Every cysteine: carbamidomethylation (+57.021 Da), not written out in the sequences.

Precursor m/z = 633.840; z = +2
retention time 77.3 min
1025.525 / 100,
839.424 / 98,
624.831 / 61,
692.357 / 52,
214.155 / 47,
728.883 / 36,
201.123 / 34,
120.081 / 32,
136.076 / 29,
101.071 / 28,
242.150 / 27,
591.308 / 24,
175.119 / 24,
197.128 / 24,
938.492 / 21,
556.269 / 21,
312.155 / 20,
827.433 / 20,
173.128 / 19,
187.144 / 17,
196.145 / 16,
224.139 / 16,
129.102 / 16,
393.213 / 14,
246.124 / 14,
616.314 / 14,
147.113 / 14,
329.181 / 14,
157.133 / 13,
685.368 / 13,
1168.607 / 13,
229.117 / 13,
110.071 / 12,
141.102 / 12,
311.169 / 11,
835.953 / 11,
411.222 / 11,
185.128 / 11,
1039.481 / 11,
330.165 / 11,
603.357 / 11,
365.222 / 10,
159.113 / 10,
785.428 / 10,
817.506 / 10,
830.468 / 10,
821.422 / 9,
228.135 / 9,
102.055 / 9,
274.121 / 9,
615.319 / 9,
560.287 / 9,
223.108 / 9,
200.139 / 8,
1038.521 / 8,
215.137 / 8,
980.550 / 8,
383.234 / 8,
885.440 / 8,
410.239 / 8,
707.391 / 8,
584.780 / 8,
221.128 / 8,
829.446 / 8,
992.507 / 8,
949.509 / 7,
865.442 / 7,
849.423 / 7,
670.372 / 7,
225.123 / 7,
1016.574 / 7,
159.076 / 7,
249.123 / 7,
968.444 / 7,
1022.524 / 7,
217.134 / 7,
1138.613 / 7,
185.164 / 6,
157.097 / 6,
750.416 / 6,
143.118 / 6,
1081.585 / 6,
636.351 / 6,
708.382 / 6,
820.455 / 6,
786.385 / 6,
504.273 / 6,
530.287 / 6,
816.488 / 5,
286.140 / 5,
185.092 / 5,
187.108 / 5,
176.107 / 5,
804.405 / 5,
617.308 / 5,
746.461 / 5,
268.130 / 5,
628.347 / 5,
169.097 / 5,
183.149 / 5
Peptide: QLSVFTSEVTR, probability 0.99
Chemical formula: C55H91N15O19 | Monoisotopic mass: 1265.6616 Da | Intensity explained: 52% | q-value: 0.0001 | Measured neutral mass: 1265.665 Da | Residues whose order the peaks leave open: E8-T10
Ion assignments:
101.071 → a1
102.055 → immonium E
120.081 → immonium F
159.113 → int SV-CO
169.097 → int SV-H2O
173.128 → int LS-CO
175.119 → y1
187.108 → int SV
201.123 → int LS
214.155 → a2
221.128 → int FT-CO
224.139 → b2-H2O
225.123 → b2-NH3
229.117 → int EV
242.150 → b2
249.123 → int FT
311.169 → b3-H2O
312.155 → b3-NH3
329.181 → b3
330.165 → int EVT
410.239 → b4-H2O
411.222 → b4-NH3
504.273 → y4
591.308 → y5
624.831 → prec-H2O++
692.357 → y6
839.424 → y7
938.492 → y8
1025.525 → y9
1138.613 → y10

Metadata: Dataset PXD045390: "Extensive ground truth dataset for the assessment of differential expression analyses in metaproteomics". The enzyme used for digestion was trypsin. Fragmentation was carried out by HCD, with Orbitrap Exploris 480 as the instrument.